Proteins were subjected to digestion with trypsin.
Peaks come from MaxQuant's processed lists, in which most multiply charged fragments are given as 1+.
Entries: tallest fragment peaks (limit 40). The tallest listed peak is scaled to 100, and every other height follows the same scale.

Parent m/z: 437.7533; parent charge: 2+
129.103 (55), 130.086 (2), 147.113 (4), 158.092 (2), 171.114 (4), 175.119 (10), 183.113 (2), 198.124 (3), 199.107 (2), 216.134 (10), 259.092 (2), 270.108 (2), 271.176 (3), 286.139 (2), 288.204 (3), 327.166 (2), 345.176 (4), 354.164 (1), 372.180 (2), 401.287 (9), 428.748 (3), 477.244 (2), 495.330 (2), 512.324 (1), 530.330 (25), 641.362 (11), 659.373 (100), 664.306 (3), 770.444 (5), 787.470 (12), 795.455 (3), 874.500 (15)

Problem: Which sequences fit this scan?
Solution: SKEELLR (confident)

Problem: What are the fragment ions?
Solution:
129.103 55 ?
130.086 2 ?
147.113 4 ?
158.092 2 y1-17
171.114 4 ?
175.119 10 y1
183.113 2 ?
198.124 3 b2-18
199.107 2 b2-17
216.134 10 b2
259.092 2 int EE
270.108 2 ?
271.176 3 y2-17
286.139 2 ?
288.204 3 y2
327.166 2 b3-18
345.176 4 b3
354.164 1 int EEL-18
372.180 2 int EEL
401.287 9 y3
428.748 3 parent-18^2+
477.244 2 ?
495.330 2 ?
512.324 1 y4-18
530.330 25 y4
641.362 11 y5-18
659.373 100 y5
664.306 3 ?
770.444 5 y6-17
787.470 12 y6
795.455 3 ?
874.500 15 parent

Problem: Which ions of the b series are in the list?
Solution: b2 and b3.

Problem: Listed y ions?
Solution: y1, y2, y3, y4, y5 and y6.